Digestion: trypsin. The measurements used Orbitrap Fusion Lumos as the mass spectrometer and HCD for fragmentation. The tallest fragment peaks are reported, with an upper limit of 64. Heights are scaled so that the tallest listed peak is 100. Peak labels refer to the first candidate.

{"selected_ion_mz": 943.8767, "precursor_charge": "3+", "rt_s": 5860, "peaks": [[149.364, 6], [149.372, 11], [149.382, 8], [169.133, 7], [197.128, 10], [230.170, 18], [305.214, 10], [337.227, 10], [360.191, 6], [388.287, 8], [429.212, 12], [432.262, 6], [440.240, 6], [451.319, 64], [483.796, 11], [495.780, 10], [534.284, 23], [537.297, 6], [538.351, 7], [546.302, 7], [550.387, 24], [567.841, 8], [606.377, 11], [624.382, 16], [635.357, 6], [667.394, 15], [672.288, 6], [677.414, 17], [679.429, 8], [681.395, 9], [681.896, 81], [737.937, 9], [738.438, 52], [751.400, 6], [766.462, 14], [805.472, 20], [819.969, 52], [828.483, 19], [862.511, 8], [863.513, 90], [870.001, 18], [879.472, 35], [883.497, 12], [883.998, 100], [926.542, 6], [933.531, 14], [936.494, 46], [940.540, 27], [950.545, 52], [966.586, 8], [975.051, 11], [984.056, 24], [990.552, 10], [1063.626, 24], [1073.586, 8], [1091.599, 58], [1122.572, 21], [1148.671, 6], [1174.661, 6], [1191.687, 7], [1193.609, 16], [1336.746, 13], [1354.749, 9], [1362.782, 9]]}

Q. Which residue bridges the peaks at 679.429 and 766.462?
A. A residue mass of 87.032, that of serine (S), matches the observed gap of 87.033.

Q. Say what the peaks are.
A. y1+ +K(+304.21) = 451.319 | y2+ +V = 550.387 | y3+ +E = 679.429 | y4+ +S = 766.462 | y5+ +P = 863.513 | y5++ = 432.262 | y6+ +S = 950.545 | y8+ +QL = 1191.687 | y9+ +Y = 1354.749 | y15++ = 1148.671 | b3+ +(+304.21)-GGD = 534.284 | b4+ +K(+304.21) = 966.586 | b4++ = 483.796 | b6++ +PA = 567.841 | b7++ +L = 624.382 | b8+ +D = 1362.782 | b8++ = 681.896 | b9++ +L = 738.438 | b10++ +Y = 819.969 | b11++ +Q = 883.998 | b12++ +L = 940.540 | b13++ +S = 984.056 | y8-NH3+ = 1174.661 | y9-H2O+ = 1336.746 | b13-H2O++ = 975.051 | tag ion = 305.214

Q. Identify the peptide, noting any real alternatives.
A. {"(+304.21)-GGDK(+304.21)PALDLYQLSPSEVK(+304.21)": "secure"}
Further peaks fit a co-eluting peptide: (+304.21)-STLAQQGTPVYSVAWGPDSEK(+304.21), 3+, precursor 943.84. Ions: b3+ = 606.377 | y3+ = 667.394 | b4+ = 677.414 | b5+ = 805.472 | y5+ = 879.472 | b6+ = 933.531 | y6+ = 936.494 | b7+ = 990.552 | b8+ = 1091.599 | y7+ = 1122.572 | y8+ = 1193.609